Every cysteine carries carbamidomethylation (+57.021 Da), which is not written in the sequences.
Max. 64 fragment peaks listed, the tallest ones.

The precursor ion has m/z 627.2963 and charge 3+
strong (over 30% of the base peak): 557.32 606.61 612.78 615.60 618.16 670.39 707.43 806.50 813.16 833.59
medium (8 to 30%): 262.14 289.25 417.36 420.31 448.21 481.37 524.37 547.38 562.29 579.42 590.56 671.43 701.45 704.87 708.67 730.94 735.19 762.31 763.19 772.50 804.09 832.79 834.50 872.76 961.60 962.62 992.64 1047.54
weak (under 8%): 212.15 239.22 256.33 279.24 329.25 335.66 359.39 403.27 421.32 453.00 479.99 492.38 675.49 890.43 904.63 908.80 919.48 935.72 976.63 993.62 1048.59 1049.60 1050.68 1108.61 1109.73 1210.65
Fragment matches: 239.22 b2-NH3, 256.33 b2, 279.24 y5++, 289.25 y3, 329.25 a3, 335.66 y6++, 403.27 y4-NH3, 417.36 y7++, 420.31 y4, 421.32 y4 13C, 453.00 y8++, 479.99 b9-H2O++, 481.37 y9++, 524.37 b10++, 557.32 y5, 590.56 y11++, 670.39 y6, 671.43 y6 13C, 701.45 b6, 704.87 y13++, 730.94 b13++, 762.31 y14++, 772.50 b7, 804.09 y15-H2O++, 813.16 y15++, 833.59 y7, 834.50 y7 13C, 904.63 y8, 919.48 b8, 961.60 y9, 962.62 y9 13C, 976.63 b9, 1047.54 b10, 1048.59 b10 13C, 1108.61 y10, 1109.73 y10 13C, 1210.65 b11
Candidates, best first:
1. [+26.0157]-TKTDNDAFGAYLHMGGR | good, 85%
Error: -0.6 ppm
Share of listed intensity explained: 51%
Backbone bonds with an ion: 12 of 16
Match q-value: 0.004
Source protein: Elongation factor Ts (tsf, A6QGF7)
Location: 146-162
Observed mass: 1878.867 Da

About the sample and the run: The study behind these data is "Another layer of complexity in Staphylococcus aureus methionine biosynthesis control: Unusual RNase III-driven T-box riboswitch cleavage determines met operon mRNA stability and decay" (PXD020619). The sample is from Staphylococcus aureus subsp. aureus str. Newman. Experimental condition: strain: Newman; material: cells; medium: chemically defined medium without methionine; treatment: methionine addition after methionine deprivation; dose: 10 mM methionine. Proteolysis: trypsin. The fragment scans are low resolution (about ±0.5 m/z).